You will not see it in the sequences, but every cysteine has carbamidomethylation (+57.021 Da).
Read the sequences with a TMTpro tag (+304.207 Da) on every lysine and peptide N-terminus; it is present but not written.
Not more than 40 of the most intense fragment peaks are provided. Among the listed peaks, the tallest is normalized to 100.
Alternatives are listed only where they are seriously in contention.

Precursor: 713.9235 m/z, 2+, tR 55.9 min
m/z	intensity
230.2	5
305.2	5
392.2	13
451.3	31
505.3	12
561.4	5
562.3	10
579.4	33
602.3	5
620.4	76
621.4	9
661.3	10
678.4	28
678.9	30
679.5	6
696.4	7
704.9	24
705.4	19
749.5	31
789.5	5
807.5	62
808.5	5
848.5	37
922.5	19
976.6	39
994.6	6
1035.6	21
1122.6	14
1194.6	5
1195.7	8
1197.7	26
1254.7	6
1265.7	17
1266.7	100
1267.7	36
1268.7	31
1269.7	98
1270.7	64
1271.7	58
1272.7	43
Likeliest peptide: SLDEVQK
Probability correct: 99%
PTMs: only the fixed ones
Chemical formula: C50[13C]14H109N11[15N]4O20
Calculated mass: 1425.8324 Da
Mass error: +0.0 ppm
Explained intensity: 43%
Bonds covered: 6 of 6
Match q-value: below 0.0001
Source protein: tRNA-dependent lipid II--amino acid ligase (KY5_4039, A0A291QC39)
Protein positions: 185-191
Taxon: Streptomyces formicae
Observed mass: 1425.832 Da
Stretches of unproven order: none
Peak identities: 451.3 (y(1)+), 579.4 (y(2)+), 678.4 (y(3)+), 807.5 (y(4)+), 922.5 (y(5)+), 1035.6 (y(6)+), 392.2 (b(1)+), 505.3 (b(2)+), 620.4 (b(3)+), 749.5 (b(4)+), 848.5 (b(5)+), 976.6 (b(6)+), 561.4 (y(2)-H2O+), 789.5 (y(4)-H2O+), 602.3 (b(3)-H2O+), 704.9 (parent-H2O++), 621.4 (b(3)+ isotope), 808.5 (y(4)+ isotope)

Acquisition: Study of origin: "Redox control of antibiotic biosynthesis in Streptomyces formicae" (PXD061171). The biological material was derived from Streptomyces formicae. The sample: material: whole-cell biomass; medium: SFM agar; time: 5 days growth. The digesting enzyme was trypsin. Instrument = Orbitrap Eclipse; fragmentation = CID. MS2 resolution: low (0.5 m/z tolerance).